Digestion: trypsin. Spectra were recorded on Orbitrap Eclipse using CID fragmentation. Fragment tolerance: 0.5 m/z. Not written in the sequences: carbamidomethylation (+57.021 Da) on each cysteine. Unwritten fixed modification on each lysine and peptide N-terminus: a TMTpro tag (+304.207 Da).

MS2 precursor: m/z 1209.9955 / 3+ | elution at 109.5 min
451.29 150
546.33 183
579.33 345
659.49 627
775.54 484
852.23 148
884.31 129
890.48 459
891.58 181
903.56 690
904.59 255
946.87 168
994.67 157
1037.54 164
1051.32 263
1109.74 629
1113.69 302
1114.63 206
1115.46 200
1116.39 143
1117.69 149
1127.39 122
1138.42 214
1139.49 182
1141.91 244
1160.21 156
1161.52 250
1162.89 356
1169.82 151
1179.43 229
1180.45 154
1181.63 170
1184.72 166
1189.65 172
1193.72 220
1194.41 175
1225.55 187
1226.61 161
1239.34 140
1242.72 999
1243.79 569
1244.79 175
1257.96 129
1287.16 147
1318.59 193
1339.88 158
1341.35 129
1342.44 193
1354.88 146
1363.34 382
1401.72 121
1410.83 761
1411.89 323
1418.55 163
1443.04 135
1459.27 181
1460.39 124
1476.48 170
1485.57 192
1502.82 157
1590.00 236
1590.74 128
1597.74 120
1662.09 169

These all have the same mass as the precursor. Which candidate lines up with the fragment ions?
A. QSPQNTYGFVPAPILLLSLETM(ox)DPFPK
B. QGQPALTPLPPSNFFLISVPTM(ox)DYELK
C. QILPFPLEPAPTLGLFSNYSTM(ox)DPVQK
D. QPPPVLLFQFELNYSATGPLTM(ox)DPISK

Best fit: C
Count the b and y ions that match: 3 for A, 3 for B, 21 for C and 2 for D.

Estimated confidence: very strong, 99%
Peak identities: y1 (451.29), y2 (579.33), y4 (775.54), y5 (890.48), y6 (1037.54), y8 (1225.55), y10 (1502.82), y17^2+ (1109.74), y19^2+ (1193.72), y22^2+ (1363.34), b2 (546.33), b3 (659.49), b5 (903.56), b7 (1113.69), b8 (1242.72), b9 (1339.88), b10 (1410.83), b15^2+ (946.87), y19-H2O^2+ (1184.72), b21-H2O^2+ (1287.16), y5 M+1 (891.58), b5 M+1 (904.59), b7 M+1 (1114.63), y8 M+1 (1226.61), b8 M+1 (1243.79), b10 M+1 (1411.89)